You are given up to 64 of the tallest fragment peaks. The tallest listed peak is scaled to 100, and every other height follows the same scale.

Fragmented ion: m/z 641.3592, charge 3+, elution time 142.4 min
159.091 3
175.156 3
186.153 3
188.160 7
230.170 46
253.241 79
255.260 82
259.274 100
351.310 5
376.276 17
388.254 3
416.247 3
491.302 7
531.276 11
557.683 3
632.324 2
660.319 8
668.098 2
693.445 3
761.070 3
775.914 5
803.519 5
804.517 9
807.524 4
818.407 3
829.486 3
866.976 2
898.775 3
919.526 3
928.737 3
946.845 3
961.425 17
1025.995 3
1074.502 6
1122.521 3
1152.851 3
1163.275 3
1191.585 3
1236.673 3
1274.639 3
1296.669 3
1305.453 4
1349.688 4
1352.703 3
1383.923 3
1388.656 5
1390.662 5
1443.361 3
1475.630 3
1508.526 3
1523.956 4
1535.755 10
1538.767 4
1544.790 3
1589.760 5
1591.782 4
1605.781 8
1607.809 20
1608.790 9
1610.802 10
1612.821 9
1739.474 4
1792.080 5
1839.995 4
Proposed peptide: (tmt)-WDEWDLK(tmt)DK(tmt)
ID confidence: 90%
Chemical formula: C81[13C]12H139N16[15N]3O24
Theoretical neutral mass: 1921.0554 Da
Explained intensity: 20%
Cleavages seen: 7 of 8
Fragment matches: 159.091 is imm. W | 230.170 is intact tag | 376.276 is y1 | 388.254 is a1 | 416.247 is b1 | 491.302 is y2 | 531.276 is b2 | 632.324 is a3 | 660.319 is b3 | 961.425 is b5 | 1074.502 is b6

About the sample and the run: Taxonomy: Mytilus galloprovincialis. Conditions of this sample: run type: fraction series; material: gills; mixed conditions: control, solvent control (acetone) and TDCPP 10 µg/L at 7 and 28 days; extract: high pH reversed-phase peptide fraction; fraction: fraction 5. Protease: trypsin. Spectra from LTQ Orbitrap Elite.